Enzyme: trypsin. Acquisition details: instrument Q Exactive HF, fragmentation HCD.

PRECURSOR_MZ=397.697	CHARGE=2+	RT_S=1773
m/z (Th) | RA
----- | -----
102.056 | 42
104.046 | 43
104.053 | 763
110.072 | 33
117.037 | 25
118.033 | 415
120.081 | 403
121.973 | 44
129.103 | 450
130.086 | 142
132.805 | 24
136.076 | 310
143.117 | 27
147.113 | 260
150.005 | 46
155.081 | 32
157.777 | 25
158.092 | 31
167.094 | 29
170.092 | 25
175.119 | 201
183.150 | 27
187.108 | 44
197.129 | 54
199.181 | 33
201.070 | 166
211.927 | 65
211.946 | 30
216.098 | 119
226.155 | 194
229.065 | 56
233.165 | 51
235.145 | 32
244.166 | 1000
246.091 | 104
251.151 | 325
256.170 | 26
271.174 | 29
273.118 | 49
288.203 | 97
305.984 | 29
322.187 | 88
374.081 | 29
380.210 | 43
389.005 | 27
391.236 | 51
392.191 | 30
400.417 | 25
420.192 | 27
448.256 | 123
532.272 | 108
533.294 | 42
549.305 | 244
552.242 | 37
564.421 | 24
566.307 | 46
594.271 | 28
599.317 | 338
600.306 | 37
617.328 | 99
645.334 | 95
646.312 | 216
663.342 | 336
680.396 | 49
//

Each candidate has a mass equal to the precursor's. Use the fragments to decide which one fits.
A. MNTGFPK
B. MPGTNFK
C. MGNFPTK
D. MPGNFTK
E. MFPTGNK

Answer: A

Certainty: very strong
Ion assignments: 104.053 = imm(M); 120.081 = imm(F); 129.103 = y1-18; 130.086 = y1-17; 147.113 = y1; 216.098 = NT internal; 226.155 = y2-18; 229.065 = b2-17; 244.166 = y2; 246.091 = b2; 273.118 = NTG internal; 391.236 = y3; 448.256 = y4; 532.272 = y5-17; 549.305 = y5; 645.334 = y6-18; 646.312 = y6-17; 663.342 = y6